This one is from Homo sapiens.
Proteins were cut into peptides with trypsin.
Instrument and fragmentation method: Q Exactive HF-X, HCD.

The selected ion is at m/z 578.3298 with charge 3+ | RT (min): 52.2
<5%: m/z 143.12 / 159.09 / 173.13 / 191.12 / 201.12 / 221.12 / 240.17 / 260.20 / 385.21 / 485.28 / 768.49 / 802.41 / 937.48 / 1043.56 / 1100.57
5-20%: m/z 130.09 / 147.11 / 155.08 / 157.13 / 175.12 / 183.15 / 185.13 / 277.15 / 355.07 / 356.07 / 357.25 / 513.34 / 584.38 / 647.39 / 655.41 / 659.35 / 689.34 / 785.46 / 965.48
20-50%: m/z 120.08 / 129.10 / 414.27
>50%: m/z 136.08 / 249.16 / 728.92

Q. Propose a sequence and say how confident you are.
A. YIYNRSPAIAAVGPIK
Assignment confidence: 99%
Also possible: -

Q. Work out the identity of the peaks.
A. 136.08 Imm-Y | 728.92 y14^2+ | 249.16 a2 | 414.27 y4 | 129.10 y1-18 | 655.41 y7 | 147.11 y1 | 965.48 b8 | 130.09 y1-17 | 277.15 b2 | 584.38 y6 | 513.34 y5 | 785.46 y15^2+ | 157.13 AI-28 internal | 357.25 y3 | 647.39 y13^2+ | 185.13 AI internal | 155.08 GP internal | 768.49 y8 | 260.20 y2